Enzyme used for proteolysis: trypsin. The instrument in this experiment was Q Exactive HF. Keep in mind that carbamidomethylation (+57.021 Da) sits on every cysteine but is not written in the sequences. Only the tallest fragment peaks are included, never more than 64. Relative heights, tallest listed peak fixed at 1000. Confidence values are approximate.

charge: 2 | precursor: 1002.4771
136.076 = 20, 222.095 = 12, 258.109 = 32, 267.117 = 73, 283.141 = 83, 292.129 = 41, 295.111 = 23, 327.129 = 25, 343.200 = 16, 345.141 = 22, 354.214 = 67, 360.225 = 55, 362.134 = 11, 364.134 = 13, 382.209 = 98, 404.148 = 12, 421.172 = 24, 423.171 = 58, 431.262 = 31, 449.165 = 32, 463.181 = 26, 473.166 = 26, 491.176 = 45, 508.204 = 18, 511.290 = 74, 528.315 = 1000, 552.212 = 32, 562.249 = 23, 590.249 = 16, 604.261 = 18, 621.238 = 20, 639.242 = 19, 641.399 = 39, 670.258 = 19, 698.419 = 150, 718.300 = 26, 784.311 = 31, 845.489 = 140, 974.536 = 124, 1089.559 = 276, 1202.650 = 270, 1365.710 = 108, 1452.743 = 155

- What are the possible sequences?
  MYQESYLDEFGIPANVK - confident

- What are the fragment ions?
  m/z 360.23: y3
m/z 431.26: y4
m/z 528.32: y5
m/z 641.40: y6
m/z 698.42: y7
m/z 845.49: y8
m/z 974.54: y9
m/z 1089.56: y10
m/z 1202.65: y11
m/z 1365.71: y12
m/z 1452.74: y13
m/z 295.11: b2
m/z 423.17: b3
m/z 552.21: b4
m/z 639.24: b5
m/z 343.20: y3-17
m/z 511.29: y5-17
m/z 621.24: b5-18
m/z 267.12: a2
m/z 258.11: internal QE
m/z 283.14: internal PAN
m/z 292.13: internal YQ
m/z 327.13: internal QES-18
m/z 345.14: internal QES
m/z 382.21: internal PANV
m/z 421.17: internal YQE
m/z 449.17: internal DEFG
m/z 508.20: internal YQES
m/z 136.08: immonium Y

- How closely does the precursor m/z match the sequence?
  Calc. m/z 1002.4746, error +2.5 ppm.